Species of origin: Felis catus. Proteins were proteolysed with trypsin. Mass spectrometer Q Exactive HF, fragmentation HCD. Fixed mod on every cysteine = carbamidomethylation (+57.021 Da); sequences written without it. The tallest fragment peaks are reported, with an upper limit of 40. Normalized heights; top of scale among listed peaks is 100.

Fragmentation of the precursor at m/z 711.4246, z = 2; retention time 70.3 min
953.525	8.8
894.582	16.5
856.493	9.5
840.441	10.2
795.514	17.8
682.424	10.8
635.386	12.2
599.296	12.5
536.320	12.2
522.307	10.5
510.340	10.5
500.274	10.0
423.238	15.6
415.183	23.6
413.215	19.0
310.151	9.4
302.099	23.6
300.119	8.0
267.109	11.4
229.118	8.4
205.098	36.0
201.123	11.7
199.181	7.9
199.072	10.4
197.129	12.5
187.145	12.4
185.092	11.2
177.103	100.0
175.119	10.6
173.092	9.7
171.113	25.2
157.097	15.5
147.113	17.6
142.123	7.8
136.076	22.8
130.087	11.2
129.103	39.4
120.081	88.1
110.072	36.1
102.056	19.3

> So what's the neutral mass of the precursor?
The m/z less the proton mass (1.00728), all multiplied by 2, is 1420.835 Da.

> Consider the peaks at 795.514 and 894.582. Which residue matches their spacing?
Between the peaks lies a gap of 99.068, matching valine (V), for which the residue mass is 99.068.

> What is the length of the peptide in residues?
Residue count: 13.

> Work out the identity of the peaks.
  102.056 imm(E)
  110.072 imm(H)
  129.103 y1-18
  130.087 y1-17
  147.113 y1
  171.113 b2
  302.099 internal-GED
  310.151 internal-TAH
  415.183 b4
  423.238 internal-ITAH
  510.340 y4
  682.424 y6
  795.514 y7
  894.582 y8

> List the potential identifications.
* IGEDIVITAHILK | 99%

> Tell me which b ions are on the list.
b2 and b4.